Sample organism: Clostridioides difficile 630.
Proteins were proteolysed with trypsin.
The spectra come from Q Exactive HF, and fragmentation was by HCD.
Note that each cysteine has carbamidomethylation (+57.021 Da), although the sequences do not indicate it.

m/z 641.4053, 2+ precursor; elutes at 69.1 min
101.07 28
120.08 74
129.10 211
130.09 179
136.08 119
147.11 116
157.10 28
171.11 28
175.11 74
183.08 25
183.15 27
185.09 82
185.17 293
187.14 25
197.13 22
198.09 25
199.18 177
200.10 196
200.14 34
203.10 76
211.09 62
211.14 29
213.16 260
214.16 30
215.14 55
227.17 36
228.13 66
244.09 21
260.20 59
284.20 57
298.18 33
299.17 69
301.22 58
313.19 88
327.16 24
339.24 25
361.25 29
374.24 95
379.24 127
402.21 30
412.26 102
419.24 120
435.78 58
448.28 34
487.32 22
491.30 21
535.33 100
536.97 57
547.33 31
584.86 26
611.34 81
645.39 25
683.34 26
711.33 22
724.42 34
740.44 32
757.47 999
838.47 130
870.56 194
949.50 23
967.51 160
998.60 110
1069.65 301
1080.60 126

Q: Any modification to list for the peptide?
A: None to report.

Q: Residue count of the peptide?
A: A total of 11 residues.

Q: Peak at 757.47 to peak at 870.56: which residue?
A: gap=113.09; residue=leucine or isoleucine (L/I); residue mass=113.08

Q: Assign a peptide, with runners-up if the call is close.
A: LVAQLPIKPFR
Probability: 99%

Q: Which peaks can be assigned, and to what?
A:
419.24,y3+
547.33,y4+
757.47,y6+
379.24,y6++
870.56,y7+
435.78,y7++
998.60,y8+
1069.65,y9+
535.33,y9++
584.86,y10++
213.16,b2+
284.20,b3+
412.26,b4+
402.21,y3-NH3+
740.44,y6-NH3+
491.30,y8-NH3++
185.17,a2+
171.11,VA internal
183.15,LP-CO internal
200.10,AQ internal
211.14,LP internal
299.17,VAQ internal
313.19,AQL internal
339.24,PIK internal
101.07,Imm-Q
120.08,Imm-F
Probable second peptide in the scan: TTLENLYSTLK/2 at m/z 641.85, with y1+ 147.11, b2+ 203.10, y2+ 260.20, y3+ 361.25, y4+ 448.28, y5+ 611.34, y6+ 724.42, y7+ 838.47, y8+ 967.51